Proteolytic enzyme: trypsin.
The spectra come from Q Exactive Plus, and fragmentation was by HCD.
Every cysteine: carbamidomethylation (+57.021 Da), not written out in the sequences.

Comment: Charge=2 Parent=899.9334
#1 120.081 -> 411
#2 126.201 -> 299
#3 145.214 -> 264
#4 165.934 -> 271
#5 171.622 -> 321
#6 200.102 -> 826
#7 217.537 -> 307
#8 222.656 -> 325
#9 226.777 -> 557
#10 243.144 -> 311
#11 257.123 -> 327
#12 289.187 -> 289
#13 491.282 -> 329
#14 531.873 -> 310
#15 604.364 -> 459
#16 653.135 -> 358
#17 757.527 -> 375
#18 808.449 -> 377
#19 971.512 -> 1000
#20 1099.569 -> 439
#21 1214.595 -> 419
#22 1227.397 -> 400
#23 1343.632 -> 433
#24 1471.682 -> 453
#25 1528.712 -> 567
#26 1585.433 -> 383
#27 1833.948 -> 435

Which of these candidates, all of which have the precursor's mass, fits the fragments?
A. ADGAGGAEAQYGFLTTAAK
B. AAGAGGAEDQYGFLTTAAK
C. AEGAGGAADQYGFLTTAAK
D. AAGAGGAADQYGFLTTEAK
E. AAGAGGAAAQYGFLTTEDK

Which one? B, AAGAGGAEDQYGFLTTAAK. Matched fragment ions of the b and y series: 6 for A, 11 for B, 7 for C, 4 for D and 4 for E.

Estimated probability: 0.99
Fragment annotation:
* 971.512 = y9
* 200.102 = b3
* 1528.712 = y15
* 604.364 = y6
* 1471.682 = y14
* 1099.569 = y10
* 1343.632 = y12
* 1214.595 = y11
* 120.081 = immonium F
* 808.449 = y8
* 491.282 = y5
* 257.123 = internal-AGAG
* 289.187 = y3